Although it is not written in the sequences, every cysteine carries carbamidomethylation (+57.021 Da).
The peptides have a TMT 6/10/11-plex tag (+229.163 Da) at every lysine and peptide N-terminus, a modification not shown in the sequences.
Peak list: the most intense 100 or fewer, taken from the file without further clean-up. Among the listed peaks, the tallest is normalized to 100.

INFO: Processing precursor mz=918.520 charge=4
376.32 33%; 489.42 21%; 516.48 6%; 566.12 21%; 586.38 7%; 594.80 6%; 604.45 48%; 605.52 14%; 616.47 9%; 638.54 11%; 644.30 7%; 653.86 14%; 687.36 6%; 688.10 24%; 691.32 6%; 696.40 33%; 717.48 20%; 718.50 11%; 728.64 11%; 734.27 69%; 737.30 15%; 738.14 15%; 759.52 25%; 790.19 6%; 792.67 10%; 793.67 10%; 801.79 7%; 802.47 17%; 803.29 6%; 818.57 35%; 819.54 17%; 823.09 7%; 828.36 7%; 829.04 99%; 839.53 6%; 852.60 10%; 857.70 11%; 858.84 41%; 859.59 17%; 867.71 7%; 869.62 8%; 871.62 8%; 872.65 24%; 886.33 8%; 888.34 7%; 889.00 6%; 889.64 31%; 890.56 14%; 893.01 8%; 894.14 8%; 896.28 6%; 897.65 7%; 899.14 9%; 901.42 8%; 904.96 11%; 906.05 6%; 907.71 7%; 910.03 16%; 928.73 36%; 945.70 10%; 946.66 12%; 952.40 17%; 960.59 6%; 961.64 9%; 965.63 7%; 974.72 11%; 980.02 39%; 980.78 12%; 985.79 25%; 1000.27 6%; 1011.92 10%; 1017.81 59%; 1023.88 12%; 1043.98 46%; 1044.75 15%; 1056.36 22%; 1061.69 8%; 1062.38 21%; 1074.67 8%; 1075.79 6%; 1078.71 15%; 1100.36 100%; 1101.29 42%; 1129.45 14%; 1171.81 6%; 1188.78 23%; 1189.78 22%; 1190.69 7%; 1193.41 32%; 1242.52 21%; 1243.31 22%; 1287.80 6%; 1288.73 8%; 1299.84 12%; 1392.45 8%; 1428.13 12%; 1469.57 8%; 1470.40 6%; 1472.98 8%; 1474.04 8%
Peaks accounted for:
mz,ion
376.32,y1
489.42,y2
516.48,b5(2+)
566.12,b6(2+)
586.38,y3-H2O
604.45,y3
605.52,y3 13C
687.36,b9(2+)
717.48,y4
718.50,y4 13C
793.67,y13(2+)
818.57,y5
819.54,y5 13C
857.70,y14(2+)
858.84,b12(2+)
871.62,y6-H2O
889.64,y6
890.56,y6 13C
960.59,y7
980.02,b14(2+)
1043.98,b15(2+)
1074.67,y8
1075.79,y8 13C
1100.36,b16(2+)
1188.78,y9
1242.52,b19(2+) or y21(2+)
1287.80,y10
1472.98,y12
1474.04,y12 13C
Sequence: KEESVVGSVTQLNQQIGQVNNAATLDLK
P(correct): 0.99
Modified residues: only the fixed ones | Elemental formula: C150[13C]12H275N40[15N]3O52 | Calculated monoisotopic mass: 3670.0510 Da | Share of listed intensity explained: 36% | Cleavages seen: 17 of 27 | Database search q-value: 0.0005 | From protein: Glutamine and serine-rich protein 1 (QSER1, Q2KHR3) | Residues: 631-658

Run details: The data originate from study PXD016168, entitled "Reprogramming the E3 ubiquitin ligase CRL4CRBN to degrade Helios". Source organism: Homo sapiens. Experimental condition: run type: fraction series; strain: Jurkat; material: cells; health: T-cell acute lymphoblastic leukemia cell line; time: 4 hours; tmt channels: vehicle (DMSO) x3, ALV1 1 µM, ALV2 1 µM; fraction: 11. Peptides were generated by digestion with trypsin. Peptides were fragmented with CID and the spectra were recorded on Orbitrap Fusion Lumos. Fragment masses are of low resolution, good to about 0.5 m/z.